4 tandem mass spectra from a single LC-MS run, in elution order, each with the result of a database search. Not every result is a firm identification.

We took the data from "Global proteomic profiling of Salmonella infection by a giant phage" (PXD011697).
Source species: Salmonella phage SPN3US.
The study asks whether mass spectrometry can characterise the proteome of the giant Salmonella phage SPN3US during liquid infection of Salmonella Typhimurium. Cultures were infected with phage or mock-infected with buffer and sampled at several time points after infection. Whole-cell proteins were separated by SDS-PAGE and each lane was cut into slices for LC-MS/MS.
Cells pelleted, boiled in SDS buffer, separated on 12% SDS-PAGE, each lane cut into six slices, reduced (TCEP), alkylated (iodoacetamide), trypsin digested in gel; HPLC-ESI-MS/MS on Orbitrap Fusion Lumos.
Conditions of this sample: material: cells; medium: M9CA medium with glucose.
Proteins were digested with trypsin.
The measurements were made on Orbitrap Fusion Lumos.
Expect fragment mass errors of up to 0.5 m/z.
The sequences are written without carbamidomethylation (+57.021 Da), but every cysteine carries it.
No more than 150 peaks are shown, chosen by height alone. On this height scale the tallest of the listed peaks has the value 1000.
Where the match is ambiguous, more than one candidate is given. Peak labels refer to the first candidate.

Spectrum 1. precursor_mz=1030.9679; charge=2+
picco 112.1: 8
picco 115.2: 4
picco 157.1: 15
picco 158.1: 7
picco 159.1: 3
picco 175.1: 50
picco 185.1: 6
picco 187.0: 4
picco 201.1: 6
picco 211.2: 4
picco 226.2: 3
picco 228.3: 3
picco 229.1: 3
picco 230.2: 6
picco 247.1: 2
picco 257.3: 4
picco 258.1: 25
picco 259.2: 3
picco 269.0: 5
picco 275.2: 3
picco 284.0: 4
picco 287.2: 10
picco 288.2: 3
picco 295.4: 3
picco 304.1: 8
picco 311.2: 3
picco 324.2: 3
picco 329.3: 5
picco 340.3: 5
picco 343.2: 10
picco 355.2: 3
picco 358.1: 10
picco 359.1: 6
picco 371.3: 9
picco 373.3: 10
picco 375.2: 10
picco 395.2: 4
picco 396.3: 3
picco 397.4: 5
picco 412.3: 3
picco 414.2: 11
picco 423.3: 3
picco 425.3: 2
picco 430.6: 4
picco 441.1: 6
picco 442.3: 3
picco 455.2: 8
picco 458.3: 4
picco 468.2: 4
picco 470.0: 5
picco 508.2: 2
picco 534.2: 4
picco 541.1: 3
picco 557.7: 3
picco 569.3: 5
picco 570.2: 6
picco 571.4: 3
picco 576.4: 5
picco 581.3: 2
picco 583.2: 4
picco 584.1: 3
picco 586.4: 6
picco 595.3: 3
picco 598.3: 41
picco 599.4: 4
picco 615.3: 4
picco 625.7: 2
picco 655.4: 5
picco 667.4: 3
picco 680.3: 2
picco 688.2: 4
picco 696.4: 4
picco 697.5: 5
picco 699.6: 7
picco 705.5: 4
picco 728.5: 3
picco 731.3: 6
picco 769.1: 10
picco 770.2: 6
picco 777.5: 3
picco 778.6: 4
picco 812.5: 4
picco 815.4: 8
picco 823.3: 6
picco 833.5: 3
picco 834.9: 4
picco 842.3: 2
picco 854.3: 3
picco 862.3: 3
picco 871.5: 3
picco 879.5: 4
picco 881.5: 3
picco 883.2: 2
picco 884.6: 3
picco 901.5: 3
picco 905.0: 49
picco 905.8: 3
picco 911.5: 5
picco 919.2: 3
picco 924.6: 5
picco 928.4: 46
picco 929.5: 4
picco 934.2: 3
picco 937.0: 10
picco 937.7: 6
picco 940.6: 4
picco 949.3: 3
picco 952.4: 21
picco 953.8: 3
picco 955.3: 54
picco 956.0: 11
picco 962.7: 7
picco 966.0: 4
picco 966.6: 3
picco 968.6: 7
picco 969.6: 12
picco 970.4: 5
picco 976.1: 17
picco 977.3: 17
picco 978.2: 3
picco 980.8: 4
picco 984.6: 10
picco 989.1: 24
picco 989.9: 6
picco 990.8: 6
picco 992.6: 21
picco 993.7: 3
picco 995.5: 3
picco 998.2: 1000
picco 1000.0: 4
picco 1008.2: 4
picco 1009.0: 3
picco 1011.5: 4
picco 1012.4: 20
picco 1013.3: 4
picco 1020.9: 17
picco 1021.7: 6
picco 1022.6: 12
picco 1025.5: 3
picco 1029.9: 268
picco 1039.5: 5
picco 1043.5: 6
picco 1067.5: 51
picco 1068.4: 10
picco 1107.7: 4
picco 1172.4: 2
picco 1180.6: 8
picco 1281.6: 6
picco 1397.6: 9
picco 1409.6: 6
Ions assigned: nothing assigned
Peptide: unidentified

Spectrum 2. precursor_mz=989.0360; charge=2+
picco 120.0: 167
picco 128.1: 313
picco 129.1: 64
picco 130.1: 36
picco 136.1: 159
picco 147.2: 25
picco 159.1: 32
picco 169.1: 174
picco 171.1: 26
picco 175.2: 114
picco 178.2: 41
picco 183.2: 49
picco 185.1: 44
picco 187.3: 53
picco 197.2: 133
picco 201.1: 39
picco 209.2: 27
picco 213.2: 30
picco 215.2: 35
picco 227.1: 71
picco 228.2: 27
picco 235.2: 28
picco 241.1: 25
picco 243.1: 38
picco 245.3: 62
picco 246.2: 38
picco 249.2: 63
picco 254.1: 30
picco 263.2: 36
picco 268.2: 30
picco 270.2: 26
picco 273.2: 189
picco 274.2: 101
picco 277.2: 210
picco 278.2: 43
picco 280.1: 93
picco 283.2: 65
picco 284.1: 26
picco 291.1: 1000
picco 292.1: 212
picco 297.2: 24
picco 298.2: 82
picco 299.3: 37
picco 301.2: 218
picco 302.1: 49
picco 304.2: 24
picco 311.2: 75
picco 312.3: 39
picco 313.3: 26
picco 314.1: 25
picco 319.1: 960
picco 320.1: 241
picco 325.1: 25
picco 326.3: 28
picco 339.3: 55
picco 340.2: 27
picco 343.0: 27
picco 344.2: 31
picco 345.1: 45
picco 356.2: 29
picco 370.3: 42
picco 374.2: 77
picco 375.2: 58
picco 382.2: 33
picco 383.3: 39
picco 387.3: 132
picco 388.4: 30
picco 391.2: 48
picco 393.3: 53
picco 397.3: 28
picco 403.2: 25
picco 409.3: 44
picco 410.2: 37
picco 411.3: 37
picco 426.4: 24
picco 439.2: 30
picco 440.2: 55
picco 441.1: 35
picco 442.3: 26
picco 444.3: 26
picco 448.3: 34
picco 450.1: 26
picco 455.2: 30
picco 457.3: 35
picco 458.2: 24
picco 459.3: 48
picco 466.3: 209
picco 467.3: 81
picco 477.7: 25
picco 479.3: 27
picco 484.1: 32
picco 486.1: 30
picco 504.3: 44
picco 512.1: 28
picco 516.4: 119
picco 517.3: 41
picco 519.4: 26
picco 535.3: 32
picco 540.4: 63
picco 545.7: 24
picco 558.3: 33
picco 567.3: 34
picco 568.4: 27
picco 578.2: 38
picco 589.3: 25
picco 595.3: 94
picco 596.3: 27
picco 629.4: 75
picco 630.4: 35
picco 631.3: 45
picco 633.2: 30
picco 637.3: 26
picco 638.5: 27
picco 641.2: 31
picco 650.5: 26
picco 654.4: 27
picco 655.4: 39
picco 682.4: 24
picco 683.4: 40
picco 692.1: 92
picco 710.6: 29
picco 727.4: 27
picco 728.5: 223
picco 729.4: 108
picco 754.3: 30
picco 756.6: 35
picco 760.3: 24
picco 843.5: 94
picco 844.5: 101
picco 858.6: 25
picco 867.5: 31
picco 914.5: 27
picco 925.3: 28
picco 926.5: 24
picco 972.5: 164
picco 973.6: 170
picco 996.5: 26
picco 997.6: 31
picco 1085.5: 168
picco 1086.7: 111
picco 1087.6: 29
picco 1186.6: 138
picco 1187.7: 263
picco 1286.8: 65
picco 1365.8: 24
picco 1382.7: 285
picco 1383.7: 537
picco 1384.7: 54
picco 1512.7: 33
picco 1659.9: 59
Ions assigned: nothing assigned
Peptide: unassigned

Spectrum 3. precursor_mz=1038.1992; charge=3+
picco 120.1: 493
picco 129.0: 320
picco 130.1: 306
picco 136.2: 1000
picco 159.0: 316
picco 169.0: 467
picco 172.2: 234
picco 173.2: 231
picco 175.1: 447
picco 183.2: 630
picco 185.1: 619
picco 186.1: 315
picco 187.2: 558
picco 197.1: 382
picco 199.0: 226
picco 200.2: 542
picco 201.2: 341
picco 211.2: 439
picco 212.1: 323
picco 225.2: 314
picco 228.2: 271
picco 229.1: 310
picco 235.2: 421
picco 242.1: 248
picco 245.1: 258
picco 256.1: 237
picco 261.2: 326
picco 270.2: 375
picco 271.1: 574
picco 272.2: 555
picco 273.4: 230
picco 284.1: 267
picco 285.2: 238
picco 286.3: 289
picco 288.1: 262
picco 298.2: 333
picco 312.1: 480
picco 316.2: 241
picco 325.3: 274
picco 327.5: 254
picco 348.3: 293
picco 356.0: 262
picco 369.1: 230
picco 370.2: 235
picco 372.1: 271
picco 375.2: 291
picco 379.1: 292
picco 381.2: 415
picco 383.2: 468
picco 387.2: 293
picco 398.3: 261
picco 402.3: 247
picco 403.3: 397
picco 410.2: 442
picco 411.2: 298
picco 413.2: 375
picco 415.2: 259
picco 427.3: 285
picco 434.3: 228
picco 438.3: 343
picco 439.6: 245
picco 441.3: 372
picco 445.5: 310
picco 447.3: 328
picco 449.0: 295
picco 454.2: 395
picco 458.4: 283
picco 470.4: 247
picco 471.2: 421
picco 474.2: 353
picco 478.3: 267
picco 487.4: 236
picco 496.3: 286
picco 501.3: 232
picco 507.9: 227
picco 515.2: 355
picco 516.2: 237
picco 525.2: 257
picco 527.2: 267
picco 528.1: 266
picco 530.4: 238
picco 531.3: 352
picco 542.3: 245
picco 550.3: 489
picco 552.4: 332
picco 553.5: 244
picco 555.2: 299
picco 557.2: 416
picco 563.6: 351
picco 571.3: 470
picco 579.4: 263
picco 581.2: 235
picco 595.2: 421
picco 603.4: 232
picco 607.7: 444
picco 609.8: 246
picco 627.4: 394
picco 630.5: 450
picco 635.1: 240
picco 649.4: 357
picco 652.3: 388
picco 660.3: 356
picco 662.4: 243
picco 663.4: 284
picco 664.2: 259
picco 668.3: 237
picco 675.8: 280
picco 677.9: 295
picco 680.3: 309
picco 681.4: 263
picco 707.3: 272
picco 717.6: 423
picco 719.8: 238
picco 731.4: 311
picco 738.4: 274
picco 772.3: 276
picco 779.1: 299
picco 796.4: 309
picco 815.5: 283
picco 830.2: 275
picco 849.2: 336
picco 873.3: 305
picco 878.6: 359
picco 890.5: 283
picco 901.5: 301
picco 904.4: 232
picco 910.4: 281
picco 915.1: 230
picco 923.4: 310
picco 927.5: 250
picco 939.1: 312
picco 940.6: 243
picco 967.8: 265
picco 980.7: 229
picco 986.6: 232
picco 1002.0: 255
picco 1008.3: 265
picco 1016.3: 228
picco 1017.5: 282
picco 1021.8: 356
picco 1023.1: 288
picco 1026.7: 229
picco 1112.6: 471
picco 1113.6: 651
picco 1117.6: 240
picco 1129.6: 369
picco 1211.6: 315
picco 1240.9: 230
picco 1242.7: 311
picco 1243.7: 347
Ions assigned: nothing assigned
Peptide: no reliable match

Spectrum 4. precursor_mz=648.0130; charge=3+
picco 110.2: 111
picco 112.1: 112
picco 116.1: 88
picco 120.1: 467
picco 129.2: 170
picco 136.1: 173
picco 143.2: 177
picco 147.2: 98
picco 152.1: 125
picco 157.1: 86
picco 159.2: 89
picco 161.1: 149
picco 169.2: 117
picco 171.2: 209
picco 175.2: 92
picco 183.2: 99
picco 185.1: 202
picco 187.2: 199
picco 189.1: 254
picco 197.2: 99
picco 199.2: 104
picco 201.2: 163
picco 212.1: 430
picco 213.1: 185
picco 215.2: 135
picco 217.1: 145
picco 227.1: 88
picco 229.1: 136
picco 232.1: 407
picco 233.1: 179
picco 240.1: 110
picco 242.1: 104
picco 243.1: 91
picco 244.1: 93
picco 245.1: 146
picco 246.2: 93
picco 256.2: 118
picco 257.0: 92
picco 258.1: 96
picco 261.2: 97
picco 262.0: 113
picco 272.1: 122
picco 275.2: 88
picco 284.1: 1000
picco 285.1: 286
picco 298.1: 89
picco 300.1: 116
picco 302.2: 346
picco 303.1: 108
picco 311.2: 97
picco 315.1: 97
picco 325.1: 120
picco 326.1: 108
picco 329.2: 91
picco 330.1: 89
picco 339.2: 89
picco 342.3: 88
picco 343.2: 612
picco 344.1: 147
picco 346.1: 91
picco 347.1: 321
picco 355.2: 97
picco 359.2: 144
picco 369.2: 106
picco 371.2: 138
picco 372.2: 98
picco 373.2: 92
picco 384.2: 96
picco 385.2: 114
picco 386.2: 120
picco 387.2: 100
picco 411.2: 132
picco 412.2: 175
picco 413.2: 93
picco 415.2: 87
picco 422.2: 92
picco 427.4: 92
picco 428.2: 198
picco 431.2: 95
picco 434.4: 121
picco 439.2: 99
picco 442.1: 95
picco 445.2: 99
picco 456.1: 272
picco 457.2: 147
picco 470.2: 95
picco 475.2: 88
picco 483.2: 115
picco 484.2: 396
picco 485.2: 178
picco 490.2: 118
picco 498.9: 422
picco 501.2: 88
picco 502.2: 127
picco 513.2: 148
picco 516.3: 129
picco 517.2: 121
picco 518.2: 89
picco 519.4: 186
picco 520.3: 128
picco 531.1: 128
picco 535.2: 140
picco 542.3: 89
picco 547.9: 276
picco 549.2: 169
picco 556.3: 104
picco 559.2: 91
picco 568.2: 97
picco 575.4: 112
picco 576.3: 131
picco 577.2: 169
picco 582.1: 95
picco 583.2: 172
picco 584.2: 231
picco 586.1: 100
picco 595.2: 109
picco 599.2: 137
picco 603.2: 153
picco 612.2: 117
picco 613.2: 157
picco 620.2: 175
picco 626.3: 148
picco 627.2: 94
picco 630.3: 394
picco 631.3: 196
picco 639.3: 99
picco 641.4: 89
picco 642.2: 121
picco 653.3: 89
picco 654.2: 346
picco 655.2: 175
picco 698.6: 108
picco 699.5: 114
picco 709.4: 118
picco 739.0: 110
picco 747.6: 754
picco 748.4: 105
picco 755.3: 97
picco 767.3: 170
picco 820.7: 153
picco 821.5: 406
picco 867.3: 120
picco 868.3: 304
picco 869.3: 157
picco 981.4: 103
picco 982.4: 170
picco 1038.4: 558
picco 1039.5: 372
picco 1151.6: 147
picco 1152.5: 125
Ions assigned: nothing assigned
Peptide: unidentified